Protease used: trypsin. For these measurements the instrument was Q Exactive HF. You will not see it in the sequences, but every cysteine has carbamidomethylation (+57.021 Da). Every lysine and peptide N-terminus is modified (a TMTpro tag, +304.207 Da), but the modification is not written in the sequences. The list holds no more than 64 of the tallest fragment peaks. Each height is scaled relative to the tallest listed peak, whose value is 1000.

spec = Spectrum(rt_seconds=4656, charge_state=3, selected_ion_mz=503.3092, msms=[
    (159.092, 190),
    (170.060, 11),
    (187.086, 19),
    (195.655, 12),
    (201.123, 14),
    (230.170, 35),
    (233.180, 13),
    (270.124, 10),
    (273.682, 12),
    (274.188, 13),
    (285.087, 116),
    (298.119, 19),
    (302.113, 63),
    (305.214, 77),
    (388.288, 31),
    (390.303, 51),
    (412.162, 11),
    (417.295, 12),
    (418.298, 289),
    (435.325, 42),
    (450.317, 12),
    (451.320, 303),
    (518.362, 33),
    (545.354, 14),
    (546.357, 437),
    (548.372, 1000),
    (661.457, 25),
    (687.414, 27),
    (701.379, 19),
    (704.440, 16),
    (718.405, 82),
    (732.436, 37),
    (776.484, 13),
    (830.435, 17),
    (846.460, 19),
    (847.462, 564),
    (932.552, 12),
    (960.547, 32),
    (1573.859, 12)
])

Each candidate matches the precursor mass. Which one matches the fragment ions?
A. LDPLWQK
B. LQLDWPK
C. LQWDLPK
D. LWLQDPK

C

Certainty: very strong, 99%
Assigned peaks: {"y_1 +K": 451.320, "y_2 +P": 548.372, "y_3 +L": 661.457, "y_4 +D": 776.484, "b_1 +L": 418.298, "b_2 +Q": 546.357, "b_3 +W": 732.436, "b_4 +D": 847.462, "b_5 +L": 960.547, "b_4-NH3": 830.435, "a_1": 390.303, "a_2": 518.362, "a_3": 704.440, "a_5": 932.552, "internal WD": 302.113, "Imm-W": 159.092, "intact tag": 305.214}